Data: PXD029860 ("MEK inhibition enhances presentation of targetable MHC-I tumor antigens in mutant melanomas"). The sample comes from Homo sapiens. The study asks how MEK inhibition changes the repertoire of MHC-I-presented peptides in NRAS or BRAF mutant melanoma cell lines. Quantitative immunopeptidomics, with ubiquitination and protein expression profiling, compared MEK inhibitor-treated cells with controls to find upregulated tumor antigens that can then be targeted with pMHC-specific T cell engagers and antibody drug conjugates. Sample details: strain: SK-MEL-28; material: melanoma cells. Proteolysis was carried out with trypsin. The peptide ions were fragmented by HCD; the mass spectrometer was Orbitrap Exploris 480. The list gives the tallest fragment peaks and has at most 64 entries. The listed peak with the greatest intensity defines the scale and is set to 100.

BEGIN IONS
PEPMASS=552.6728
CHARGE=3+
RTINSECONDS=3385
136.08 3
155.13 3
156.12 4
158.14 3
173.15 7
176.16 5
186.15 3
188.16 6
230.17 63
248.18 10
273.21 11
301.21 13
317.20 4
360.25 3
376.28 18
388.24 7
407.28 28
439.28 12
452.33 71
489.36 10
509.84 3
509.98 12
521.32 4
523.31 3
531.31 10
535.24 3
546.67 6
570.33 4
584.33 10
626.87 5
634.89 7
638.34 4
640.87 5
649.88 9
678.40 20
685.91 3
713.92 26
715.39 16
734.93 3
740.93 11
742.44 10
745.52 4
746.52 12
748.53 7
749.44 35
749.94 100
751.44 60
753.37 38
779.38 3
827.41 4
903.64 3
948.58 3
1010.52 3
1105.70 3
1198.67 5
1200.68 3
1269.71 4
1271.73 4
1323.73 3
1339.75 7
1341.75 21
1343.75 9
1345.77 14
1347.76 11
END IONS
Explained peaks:
376.28,y1
489.36,y2
903.64,y4
452.33,y4++
509.84,y5++
1105.70,y6
634.89,y7++
678.40,y8++
301.21,b1
388.24,b2
638.34,b4
753.37,b5
584.33,b7++
640.87,b8++
273.21,a1
360.25,a2
523.31,a3
546.67,precursor-H2O+++
136.08,imm. Y
230.17,whole tag
Top hit: [+229.1629]-ASYSDGK[+229.1629]LK[+229.1629] 0.99
Mods: a TMT 6/10/11-plex tag on the N-terminus, a TMT 6/10/11-plex tag on K7 and a TMT 6/10/11-plex tag on K9
Chemical formula: C66[13C]12H129N14[15N]3O21
Calculated monoisotopic mass: 1654.9863 Da
Error: +6.2 ppm
Explained intensity: 37%
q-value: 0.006
Protein: DNA mismatch repair protein Mlh1 (MLH1, P40692)